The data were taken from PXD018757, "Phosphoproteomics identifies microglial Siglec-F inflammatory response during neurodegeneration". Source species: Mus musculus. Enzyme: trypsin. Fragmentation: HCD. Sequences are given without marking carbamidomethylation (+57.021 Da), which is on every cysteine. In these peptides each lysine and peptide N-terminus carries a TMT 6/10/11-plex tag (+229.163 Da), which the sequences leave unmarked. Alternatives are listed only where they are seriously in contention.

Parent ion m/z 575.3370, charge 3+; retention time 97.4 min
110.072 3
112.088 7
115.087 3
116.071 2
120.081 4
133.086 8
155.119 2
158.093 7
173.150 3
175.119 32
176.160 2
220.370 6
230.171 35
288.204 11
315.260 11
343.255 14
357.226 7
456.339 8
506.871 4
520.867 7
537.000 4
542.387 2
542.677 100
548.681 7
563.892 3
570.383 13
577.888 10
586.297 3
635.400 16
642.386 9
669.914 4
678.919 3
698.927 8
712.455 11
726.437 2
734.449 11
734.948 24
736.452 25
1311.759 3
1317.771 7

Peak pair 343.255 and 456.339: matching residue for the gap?
Gap of 113.084 observed, consistent with residue mass 113.084 for leucine or isoleucine (L/I).

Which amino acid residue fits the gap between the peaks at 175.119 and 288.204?
For a gap of 113.085, the match is leucine or isoleucine (L/I), with residue mass 113.084.

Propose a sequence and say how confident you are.
LLNLKNDS[Phospho]LR
Chance of being right: 99%

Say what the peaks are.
{"immonium R-NH3": 112.088, "y1-NH3": 158.093, "y1": 175.119, "cleaved tag": 230.171, "y2": 288.204, "a1": 315.260, "b1": 343.255, "y3-H3PO4": 357.226, "b2": 456.339, "b5++": 520.867, "a3": 542.387, "p-H3PO4+++": 542.677, "b3": 570.383, "b6++": 577.888, "y5-H3PO4": 586.297, "b7++": 635.400, "y9-H3PO4++": 642.386, "b8-H3PO4++": 669.914}

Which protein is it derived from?
Translin (Tsn, Q62348), residues 183 to 192.

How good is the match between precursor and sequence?
Computed m/z 575.3339, giving +5.4 ppm error.